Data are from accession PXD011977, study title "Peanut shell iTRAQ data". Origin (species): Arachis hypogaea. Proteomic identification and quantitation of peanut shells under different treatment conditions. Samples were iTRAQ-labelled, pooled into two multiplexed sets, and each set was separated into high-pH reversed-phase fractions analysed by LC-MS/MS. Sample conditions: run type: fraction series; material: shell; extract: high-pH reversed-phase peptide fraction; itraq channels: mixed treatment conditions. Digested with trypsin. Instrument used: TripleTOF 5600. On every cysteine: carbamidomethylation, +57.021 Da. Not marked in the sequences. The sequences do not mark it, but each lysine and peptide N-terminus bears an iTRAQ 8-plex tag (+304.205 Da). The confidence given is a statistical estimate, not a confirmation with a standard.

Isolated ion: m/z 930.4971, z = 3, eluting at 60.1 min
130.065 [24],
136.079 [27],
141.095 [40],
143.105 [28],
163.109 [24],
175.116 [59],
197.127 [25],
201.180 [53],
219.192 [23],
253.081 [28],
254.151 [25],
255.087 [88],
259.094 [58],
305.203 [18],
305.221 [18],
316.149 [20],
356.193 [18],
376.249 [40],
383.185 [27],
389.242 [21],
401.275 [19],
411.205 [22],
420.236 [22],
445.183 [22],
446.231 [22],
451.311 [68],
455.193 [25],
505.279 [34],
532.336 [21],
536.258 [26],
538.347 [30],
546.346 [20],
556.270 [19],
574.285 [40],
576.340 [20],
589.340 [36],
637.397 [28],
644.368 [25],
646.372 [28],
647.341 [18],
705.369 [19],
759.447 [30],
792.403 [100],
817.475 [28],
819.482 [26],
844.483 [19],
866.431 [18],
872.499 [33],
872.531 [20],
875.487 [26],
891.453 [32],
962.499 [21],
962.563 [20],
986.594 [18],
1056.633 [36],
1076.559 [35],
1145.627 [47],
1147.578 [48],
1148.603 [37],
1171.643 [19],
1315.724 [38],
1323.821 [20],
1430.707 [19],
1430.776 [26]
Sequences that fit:
1) AEATDVANAVLDGSDAILLGAETLR: very high
Chemical formula: C112[13C]7H201N32[15N]O43
Mass error: -2.4 ppm
Precursor neutral mass: 2788.469 Da
Order not fixed by the main ion series: E2-A3, T4-D5, V6-A7, V10-L11, G13-D15, A16-I17, L19-G20, A21-L24
Assigned peaks:
130.065 [24] none,
136.079 [27] none,
141.095 [40] none,
143.105 [28] none,
163.109 [24] none,
175.116 [59] y1,
197.127 [25] none,
201.180 [53] none,
219.192 [23] none,
253.081 [28] none,
254.151 [25] none,
255.087 [88] none,
259.094 [58] none,
305.203 [18] none,
305.221 [18] none,
316.149 [20] internal-TDV,
356.193 [18] internal-VANA,
376.249 [40] b1,
383.185 [27] none,
389.242 [21] none,
401.275 [19] none,
411.205 [22] none,
420.236 [22] none,
445.183 [22] none,
446.231 [22] none,
451.311 [68] none,
455.193 [25] none,
505.279 [34] none,
532.336 [21] none,
536.258 [26] none,
538.347 [30] none,
546.346 [20] none,
556.270 [19] none,
574.285 [40] none,
576.340 [20] b3,
589.340 [36] y5,
637.397 [28] none,
644.368 [25] none,
646.372 [28] none,
647.341 [18] none,
705.369 [19] none,
759.447 [30] y7,
792.403 [100] b5,
817.475 [28] none,
819.482 [26] none,
844.483 [19] none,
866.431 [18] none,
872.499 [33] none,
872.531 [20] y8,
875.487 [26] none,
891.453 [32] none,
962.499 [21] b7,
962.563 [20] none,
986.594 [18] none,
1056.633 [36] y10,
1076.559 [35] b8,
1145.627 [47] none,
1147.578 [48] b9,
1148.603 [37] none,
1171.643 [19] none,
1315.724 [38] y13,
1323.821 [20] none,
1430.707 [19] none,
1430.776 [26] y14